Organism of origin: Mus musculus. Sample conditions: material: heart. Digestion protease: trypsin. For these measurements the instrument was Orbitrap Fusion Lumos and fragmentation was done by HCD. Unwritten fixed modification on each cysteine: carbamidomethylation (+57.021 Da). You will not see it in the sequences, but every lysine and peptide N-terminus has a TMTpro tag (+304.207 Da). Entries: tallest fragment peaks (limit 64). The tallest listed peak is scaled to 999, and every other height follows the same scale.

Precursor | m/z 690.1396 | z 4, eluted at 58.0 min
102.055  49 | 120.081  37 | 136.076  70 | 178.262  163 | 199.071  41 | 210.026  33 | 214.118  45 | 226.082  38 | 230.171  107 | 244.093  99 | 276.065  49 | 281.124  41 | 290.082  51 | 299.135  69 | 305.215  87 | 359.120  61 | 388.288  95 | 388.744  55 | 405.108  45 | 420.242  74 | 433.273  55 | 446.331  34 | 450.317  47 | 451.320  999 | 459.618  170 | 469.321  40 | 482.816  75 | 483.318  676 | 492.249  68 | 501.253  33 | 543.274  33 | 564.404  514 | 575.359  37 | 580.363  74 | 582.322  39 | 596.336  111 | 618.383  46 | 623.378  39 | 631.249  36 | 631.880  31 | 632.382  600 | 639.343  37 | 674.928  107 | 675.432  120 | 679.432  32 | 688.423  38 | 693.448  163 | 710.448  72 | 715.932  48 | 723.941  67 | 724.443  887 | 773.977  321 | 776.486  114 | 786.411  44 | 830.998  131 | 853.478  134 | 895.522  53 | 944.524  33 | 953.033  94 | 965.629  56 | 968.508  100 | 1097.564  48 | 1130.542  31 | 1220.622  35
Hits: {"DLKPSNLAVNEDCELK": 0.99}
Modified residues: only the fixed ones
Elemental formula: C101[13C]21H204N24[15N]6O38S
Monoisotopic mass: 2756.5200 Da
Backbone bonds with an ion: 12 of 15
Protein match: Mitogen-activated protein kinase 14 (Mapk14, P47811)
Residues: 150-165
Taxon: Mus musculus
Precursor neutral mass: 2756.529 Da
Order taken from the database: L2-K3, P4-S5, L7-A8
Fragment annotation:
* 102.055 = immonium E
* 214.118 = int(VN)
* 226.082 = int(NE-H2O)
* 244.093 = int(NE)
* 276.065 = int(DC)
* 281.124 = int(PSN-H2O)
* 290.082 = int(CE)
* 299.135 = int(PSN)
* 305.215 = whole tag
* 359.120 = int(NED)
* 405.108 = int(EDC)
* 420.242 = b1
* 451.320 = y1
* 483.318 = b3^2
* 564.404 = y2
* 575.359 = b5^2
* 582.322 = int(PSNLAV)
* 623.378 = b6-H2O^2
* 632.382 = b6^2
* 675.432 = y3-H2O
* 693.448 = y3
* 715.932 = b8-NH3^2
* 724.443 = b8^2
* 773.977 = b9^2
* 830.998 = b10^2
* 853.478 = y4
* 895.522 = b11^2
* 944.524 = b12-NH3^2
* 953.033 = b12^2
* 965.629 = b3
* 968.508 = y5